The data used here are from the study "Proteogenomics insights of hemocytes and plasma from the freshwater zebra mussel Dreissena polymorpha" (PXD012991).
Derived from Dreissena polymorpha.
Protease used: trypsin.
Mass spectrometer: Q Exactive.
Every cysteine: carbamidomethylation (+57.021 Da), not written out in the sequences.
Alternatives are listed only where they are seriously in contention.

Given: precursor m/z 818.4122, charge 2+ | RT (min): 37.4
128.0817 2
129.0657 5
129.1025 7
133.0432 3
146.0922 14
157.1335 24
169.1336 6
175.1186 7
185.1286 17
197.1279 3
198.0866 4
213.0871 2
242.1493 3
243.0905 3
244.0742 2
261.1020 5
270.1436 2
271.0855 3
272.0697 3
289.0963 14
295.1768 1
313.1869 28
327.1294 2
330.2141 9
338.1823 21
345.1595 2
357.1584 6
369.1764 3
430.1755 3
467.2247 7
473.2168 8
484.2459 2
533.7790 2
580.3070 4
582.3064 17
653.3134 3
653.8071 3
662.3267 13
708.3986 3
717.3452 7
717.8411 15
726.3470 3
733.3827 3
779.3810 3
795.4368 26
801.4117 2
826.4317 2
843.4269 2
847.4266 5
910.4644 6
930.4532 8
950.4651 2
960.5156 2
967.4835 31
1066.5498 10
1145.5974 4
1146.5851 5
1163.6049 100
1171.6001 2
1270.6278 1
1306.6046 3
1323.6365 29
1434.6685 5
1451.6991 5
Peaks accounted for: 175.1186 y1 +R | 338.1823 y2 +Y | 467.2247 y3 +E | 580.3070 y4 +I | 708.3986 y5 +K | 795.4368 y6 +S | 910.4644 y7 +D | 967.4835 y8 +G | 484.2459 y8^2 | 1066.5498 y9 +V | 533.7790 y9^2 | 1163.6049 y10 +P | 582.3064 y10^2 | 1323.6365 y11 +C | 662.3267 y11^2 | 1451.6991 y12 +Q | 185.1286 b2 +AI | 313.1869 b3 +Q | 473.2168 b4 +C | 950.4651 y8-NH3 | 1145.5974 y10-H2O | 1146.5851 y10-NH3 | 1306.6046 y11-NH3 | 653.3134 y11-H2O^2 | 653.8071 y11-NH3^2 | 1434.6685 y12-NH3 | 717.3452 y12-H2O^2 | 717.8411 y12-NH3^2 | 295.1768 b3-H2O | 157.1335 a2 | 169.1336 int(PV-CO) | 197.1279 int(PV) | 242.1493 int(IQ) | 261.1020 int(QC-CO) | 289.0963 int(QC) | 357.1584 int(CPV) | 369.1764 int(PVGD) | 133.0432 imm. C(cam)
Top candidate: AIQCPVGDSKIEYR [99%]
Calculated monoisotopic mass: 1634.8086 Da
Error: +0.7 ppm
Intensity explained: 82%
Protein: Uncharacterized protein (DPMN_131114, A0A9D4H414)
Protein positions: 133-146
Protein's organism: Dreissena polymorpha
Residues the ladder does not order: A1-I2